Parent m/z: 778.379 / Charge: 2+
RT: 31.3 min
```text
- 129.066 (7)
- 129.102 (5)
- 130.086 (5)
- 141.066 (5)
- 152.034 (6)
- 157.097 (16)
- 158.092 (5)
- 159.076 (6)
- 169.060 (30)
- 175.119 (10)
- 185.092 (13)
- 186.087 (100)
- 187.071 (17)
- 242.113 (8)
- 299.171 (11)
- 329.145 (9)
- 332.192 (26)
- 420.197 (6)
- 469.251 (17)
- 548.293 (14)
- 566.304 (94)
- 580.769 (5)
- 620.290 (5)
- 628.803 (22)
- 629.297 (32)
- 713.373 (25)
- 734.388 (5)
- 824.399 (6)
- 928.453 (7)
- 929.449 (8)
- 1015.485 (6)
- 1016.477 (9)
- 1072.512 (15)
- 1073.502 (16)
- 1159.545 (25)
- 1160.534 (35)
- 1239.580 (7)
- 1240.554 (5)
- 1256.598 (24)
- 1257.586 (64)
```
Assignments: y1-H2O (129.102), y1-NH3 (130.086), int PS-CO (157.097), a2 (158.092), b2-NH3 (169.060), int PS (185.092), b2 (186.087), int PSG (242.113), b3 (299.171), int PSGS (329.145), y3 (332.192), int PHGQ (420.197), y4 (469.251), y5 (566.304), y11++ (580.769), y12-H2O++ (620.290), y12++ (629.297), y6 (713.373), y8 (929.449), y9 (1016.477), y10 (1073.502), y11 (1160.534), y12-H2O (1239.580), y12-NH3 (1240.554), y12 (1257.586)
Call: GQLPSGSSQ(deam)FPHGQK - confident, 99%
Formula: C67H102N20O23
Calculated mass: 1554.7427 Da
Matched intensity: 76%
Bonds covered: 10 of 14
Observed mass: 1554.743 Da
Order not shown by the fragments: G1-Q2, S8-Q9, G13-K15

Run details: Species sampled: Homo sapiens. Experimental condition: clinical group: histologically normal; time: adult; material: prostate; extract: basic reversed-phase peptide fractionation; method: basic reversed-phase fractionation, LTQ Orbitrap Elite; fraction: 02. Cleaved with trypsin. Fragmentation | HCD.